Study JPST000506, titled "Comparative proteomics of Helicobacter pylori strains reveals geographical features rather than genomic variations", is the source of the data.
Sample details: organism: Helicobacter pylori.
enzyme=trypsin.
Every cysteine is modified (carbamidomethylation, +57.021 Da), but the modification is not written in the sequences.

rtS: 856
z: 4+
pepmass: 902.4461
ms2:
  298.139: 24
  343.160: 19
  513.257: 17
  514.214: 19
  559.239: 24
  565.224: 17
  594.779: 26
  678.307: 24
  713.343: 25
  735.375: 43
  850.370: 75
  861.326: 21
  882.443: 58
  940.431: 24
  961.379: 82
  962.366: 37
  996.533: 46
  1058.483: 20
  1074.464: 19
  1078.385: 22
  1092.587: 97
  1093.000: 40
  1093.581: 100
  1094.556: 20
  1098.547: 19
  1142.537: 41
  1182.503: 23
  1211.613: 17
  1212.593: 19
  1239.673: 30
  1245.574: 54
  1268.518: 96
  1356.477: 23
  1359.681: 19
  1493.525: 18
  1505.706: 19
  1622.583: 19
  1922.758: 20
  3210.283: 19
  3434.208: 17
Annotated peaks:
565.224 y4
678.307 y5 +L
850.370 y7 +GD
594.779 y10(2+) +PIQ
1245.574 y11 +G
1093.000 y19(2+)
1142.537 y20(2+) +V
713.343 b7
996.533 b10 +LGL
961.379 y8-NH3
1074.464 y9-NH3
Proposed sequence: AEAQAEILGLAQQVANNFHS(+27.99)IQGPIQGDLEECK
Match confidence: 35%